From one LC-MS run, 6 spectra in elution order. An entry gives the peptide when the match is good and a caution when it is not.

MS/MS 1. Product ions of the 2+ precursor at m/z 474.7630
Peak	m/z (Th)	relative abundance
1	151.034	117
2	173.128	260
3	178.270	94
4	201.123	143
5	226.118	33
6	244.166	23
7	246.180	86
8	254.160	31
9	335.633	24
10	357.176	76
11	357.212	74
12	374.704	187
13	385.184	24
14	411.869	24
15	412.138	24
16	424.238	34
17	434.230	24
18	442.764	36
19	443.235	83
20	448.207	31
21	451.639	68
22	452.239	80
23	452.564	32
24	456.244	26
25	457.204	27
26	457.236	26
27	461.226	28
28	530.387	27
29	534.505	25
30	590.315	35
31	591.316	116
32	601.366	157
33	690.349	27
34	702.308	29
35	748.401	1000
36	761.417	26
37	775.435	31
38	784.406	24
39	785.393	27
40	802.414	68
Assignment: no reliable match
Measured neutral mass: 947.511 Da

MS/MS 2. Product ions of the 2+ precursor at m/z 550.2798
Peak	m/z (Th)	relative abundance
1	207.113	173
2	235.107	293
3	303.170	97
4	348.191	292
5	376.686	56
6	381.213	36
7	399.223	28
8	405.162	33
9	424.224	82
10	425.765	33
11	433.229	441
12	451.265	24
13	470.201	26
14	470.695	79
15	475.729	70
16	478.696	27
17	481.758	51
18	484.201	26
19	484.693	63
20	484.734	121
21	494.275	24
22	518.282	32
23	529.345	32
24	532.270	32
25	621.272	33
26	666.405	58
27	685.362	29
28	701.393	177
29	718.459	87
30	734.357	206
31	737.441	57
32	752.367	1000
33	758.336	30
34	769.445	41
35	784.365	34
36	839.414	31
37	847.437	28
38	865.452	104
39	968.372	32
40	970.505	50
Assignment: FSLLTCSIIC
Confidence: 0.55
Close rivals: none
Measured neutral mass: 1098.545 Da
Fragment annotation:
- 207.113: a_2
- 235.107: b_2
- 348.191: b_3
- 621.272: y_6-H2O
- 734.357: b_7-H2O
- 752.367: b_7
- 847.437: b_8-H2O
- 865.452: b_8
Probable second peptide in the scan: SYIAHLRQI, 2+, precursor 550.81. Ions: y_4 529.345, y_5 666.405, b_6 685.362, y_6 737.441

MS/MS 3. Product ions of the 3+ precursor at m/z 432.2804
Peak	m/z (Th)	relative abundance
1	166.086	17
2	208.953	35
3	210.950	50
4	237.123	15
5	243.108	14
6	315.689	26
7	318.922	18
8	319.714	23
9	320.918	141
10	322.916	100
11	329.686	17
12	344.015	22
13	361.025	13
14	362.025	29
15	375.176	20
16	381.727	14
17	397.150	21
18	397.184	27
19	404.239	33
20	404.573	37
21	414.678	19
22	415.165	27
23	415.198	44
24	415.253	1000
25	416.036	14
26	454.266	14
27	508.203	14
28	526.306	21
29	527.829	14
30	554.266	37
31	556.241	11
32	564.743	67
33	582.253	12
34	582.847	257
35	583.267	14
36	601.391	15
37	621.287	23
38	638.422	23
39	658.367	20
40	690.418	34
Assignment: no reliable match
Measured neutral mass: 1293.819 Da

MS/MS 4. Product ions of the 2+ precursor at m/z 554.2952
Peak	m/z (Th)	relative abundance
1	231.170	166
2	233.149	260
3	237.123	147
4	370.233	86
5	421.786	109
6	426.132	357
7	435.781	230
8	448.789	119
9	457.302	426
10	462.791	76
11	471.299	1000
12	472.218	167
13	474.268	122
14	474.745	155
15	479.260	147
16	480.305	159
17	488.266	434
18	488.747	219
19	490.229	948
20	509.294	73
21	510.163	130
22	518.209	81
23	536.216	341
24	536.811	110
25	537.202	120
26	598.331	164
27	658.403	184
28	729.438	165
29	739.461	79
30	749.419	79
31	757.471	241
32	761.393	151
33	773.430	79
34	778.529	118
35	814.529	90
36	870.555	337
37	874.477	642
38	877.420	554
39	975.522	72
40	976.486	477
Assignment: not identified
Measured neutral mass: 1106.576 Da

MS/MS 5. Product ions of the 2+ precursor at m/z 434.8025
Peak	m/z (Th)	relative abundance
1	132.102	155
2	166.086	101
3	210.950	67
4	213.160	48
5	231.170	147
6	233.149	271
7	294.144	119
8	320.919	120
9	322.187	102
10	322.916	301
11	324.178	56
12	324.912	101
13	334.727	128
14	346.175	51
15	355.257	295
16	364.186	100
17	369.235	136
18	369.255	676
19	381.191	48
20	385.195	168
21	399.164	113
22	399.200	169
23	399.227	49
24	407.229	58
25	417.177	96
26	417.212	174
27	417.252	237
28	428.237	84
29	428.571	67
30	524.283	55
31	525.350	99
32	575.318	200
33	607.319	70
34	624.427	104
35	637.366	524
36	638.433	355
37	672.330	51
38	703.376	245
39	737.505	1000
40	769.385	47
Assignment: LRALALVL
Confidence: 0.25
Close rivals: LARLALVI (confidence 0.20); LARLALVL (confidence 0.20)
Measured neutral mass: 867.590 Da
Fragment annotation, taking the likeliest candidate:
- 132.102: y_1
- 213.160: y_2-H2O
- 231.170: y_2
- 369.255: b_7++
- 525.350: b_5
- 638.433: b_6
- 737.505: b_7

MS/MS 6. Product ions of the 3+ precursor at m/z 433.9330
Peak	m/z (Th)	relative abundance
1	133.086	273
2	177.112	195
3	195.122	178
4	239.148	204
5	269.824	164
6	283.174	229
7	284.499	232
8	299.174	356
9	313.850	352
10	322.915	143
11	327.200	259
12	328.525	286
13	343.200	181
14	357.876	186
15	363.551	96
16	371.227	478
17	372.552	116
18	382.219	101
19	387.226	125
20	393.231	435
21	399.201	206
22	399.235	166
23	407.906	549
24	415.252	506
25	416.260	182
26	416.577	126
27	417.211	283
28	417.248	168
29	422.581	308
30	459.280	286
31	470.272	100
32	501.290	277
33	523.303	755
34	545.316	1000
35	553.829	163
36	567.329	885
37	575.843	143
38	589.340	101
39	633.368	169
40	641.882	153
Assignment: no reliable match
Measured neutral mass: 1298.777 Da

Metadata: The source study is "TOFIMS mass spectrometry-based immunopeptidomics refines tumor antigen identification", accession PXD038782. This sample is of Homo sapiens origin. HLA class I and II immunoaffinity purification (W6/32, Tü39, L243); peptides analysed in technical replicates on nanoElute-timsTOF Pro in PASEF mode with CID, or on Ultimate 3000-Orbitrap Fusion Lumos with CID/HCD, 90 min gradient. Sample conditions: extract: HLA ligand immunoaffinity purification; method: Orbitrap Fusion Lumos DDA. No protease was added before measurement. The spectra were recorded with CID fragmentation.